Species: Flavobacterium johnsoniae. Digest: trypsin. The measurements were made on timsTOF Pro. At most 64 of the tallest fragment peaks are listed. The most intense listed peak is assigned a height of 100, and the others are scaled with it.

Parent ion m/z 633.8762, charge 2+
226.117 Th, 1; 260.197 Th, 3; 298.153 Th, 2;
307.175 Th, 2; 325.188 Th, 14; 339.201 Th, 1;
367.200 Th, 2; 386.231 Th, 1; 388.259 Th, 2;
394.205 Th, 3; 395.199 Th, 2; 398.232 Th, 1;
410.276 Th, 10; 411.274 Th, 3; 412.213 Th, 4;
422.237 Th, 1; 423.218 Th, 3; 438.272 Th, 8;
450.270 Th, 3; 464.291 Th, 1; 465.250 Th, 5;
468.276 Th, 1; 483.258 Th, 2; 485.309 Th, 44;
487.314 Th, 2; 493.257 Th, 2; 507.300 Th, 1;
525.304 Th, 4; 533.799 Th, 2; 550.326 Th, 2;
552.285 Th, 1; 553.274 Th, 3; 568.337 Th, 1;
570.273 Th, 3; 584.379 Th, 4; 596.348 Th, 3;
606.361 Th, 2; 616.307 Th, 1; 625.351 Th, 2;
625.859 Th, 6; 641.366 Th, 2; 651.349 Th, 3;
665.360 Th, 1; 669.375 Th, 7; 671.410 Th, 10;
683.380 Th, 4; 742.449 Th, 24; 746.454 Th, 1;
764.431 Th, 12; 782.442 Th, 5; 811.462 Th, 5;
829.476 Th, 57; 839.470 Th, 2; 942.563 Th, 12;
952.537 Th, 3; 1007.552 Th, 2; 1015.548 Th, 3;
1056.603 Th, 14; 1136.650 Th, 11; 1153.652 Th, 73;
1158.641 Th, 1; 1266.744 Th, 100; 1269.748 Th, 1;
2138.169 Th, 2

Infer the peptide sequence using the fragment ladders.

The neutral mass is 1265.738 Da for the 2+ precursor at m/z 633.8762.

y series (read from the C-terminus; start 19.018, water plus a proton):
y2 260.197: +241.179 = perhaps K + L/I (order unknown)
y3 388.259: +128.062 = Q
y4 485.309: +97.050 = P
y5 584.379: +99.070 = V
y6 671.410: +87.031 = S
y7 742.449: +71.039 = A
y8 829.476: +87.027 = S
y9 942.563: +113.087 = L/I
y10 1056.603: +114.040 = N
y11 1153.652: +97.049 = P
What is left from the last y ion to MH+: 113.09 = L/I

b series read N-terminus first; origin at a proton (1.007):
b? 325.188: +324.181 = a gap, left open
b? 438.272: +113.084 = L/I
b? 525.304: +87.032 = S
b? 596.348: +71.044 = A
b? 683.380: +87.032 = S
b? 782.442: +99.062 = V
b? 1007.552: +225.110 = perhaps P + Q (order unknown)
Taking water and the last b ion from MH+ leaves 241.18 = perhaps K + L/I (order unknown)

Reading, N- to C-terminus: LPNLSASVPQ[gap 241.179] (unresolved stretches are given as masses). I and L are not distinguished.

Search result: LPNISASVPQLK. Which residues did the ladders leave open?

LK accounts for the 241.179 gap (calc. 241.179).
The peptide's calculated mass is 1265.734 Da.

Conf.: 99%
Ion assignments:
- internal-PQ, 226.12
- y2, 260.20
- b3-H2O, 307.18
- b3, 325.19
- internal-PQL, 339.20
- y3, 388.26
- a4, 410.28
- b4, 438.27
- internal-PNISA, 483.26
- y4, 485.31
- b5-H2O, 507.30
- b5, 525.30
- y5, 584.38
- b6, 596.35
- b7-H2O, 665.36
- y6, 671.41
- b7, 683.38
- y7, 742.45
- b8-H2O, 764.43
- b8, 782.44
- y8-H2O, 811.46
- y8, 829.48
- y9, 942.56
- b10, 1007.55
- y10, 1056.60
- y11, 1153.65
- precursor, 1266.74